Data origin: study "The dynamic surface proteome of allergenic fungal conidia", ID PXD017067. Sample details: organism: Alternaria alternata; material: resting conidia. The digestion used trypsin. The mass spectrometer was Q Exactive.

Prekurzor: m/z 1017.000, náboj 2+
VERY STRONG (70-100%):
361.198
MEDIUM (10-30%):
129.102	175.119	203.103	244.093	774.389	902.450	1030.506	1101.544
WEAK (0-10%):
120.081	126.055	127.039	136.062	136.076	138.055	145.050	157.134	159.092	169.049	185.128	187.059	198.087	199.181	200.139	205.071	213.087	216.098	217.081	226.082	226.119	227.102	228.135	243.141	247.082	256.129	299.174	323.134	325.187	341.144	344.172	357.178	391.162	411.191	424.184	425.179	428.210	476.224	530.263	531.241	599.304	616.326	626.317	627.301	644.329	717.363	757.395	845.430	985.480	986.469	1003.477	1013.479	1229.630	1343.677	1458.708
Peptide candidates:
1. ALNEFDNKAQGAGGALDWR (high)
PTMs: none
Backbone bonds with an ion: 15 of 18
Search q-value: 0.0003
Assigned peaks: 120.081 immonium F, 157.134 a2, 159.092 immonium W, 175.119 y1, 185.128 b2, 200.139 int. KA, 216.098 int. NE-CO, 226.082 int. NE-H2O, 228.135 int. LN, 244.093 int. NE, 299.174 b3, 344.172 y2-NH3, 357.178 int. LNE, 361.198 y2, 391.162 int. NEF, 411.191 b4-NH3, 428.210 b4, 476.224 y3, 717.363 y6, 774.389 y7, 845.430 y8, 902.450 y9, 985.480 b9-H2O, 986.469 b9-NH3, 1003.477 b9, 1013.479 y10-NH3, 1030.506 y10, 1101.544 y11, 1229.630 y12, 1343.677 y13, 1458.708 y14